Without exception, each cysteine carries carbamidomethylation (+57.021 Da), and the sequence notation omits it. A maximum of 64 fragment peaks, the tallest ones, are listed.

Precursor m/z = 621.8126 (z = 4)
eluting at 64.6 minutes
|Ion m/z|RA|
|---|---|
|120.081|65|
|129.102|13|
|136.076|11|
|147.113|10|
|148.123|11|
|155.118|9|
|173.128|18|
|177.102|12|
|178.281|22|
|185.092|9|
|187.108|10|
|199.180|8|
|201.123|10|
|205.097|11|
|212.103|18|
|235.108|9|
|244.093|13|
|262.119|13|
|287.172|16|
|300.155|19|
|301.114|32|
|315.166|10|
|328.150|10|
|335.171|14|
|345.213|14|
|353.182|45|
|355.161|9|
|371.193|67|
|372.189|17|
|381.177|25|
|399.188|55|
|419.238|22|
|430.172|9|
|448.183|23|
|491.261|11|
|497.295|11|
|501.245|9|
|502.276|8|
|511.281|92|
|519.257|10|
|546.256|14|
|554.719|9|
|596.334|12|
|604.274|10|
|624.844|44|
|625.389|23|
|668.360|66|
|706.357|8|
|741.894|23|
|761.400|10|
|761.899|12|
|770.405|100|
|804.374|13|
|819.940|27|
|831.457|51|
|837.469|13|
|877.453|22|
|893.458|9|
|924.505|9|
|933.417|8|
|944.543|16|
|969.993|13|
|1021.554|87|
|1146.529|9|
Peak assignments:
Imm-F 120.08
y_1-H2O 129.10
y_1 147.11
int. SI-CO 173.13
int. FG-CO 177.10
int. PS 185.09
int. SI 201.12
int. FG 205.10
int. FS 235.11
int. GAD 244.09
int. FGG 262.12
int. GGAD 301.11
int. SGGI 315.17
a_4 371.19
b_4-H2O 381.18
b_4 399.19
y_7++ 419.24
y_4 497.30
y_9-H2O++ 502.28
y_9++ 511.28
b_5 546.26
y_11++ 596.33
y_12++ 624.84
y_5 625.39
y_13++ 668.36
y_14++ 741.89
y_15-H2O++ 761.40
y_15-NH3++ 761.90
y_15++ 770.41
y_16++ 819.94
y_7 837.47
y_17++ 877.45
y_8 924.51
y_20++ 969.99
y_9 1021.55
Peptide call: (pyro)-QSSIFGGADVGFSGGIPSPDKGHRK 0.99
Elemental formula: C109H166N32O35; Calculated mass: 2483.2193 Da; Error: +0.8 ppm; Share of listed intensity explained: 70%; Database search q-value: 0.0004; Residues whose order the peaks leave open: Q1-I4, G6-A8, G15-I16, P19-D20, G22-R24

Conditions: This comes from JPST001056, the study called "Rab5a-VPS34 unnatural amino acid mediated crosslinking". Sample species: Homo sapiens. The study maps where GTP-bound Rab5a binds the human VPS34 lipid kinase complex II, using a Rab5a mutant carrying the crosslinking unnatural amino acid BrCO6K at position 84. Purified VPS34 alone or complex II was incubated with Rab5a-GTP-BrCO6K. The crosslinked gel band near 126 kDa from each reaction was analysed by LC-MS/MS to identify crosslinked residues. Conditions of this sample: material: SDS-PAGE gel band of crosslinked product (~126 kDa); treatment: crosslinking with Rab5a(Q79L)-GTP carrying BrCO6K at position 84; crosslinking partner: VPS34 complex II. enzyme=trypsin. Which instrument? Orbitrap Fusion Lumos.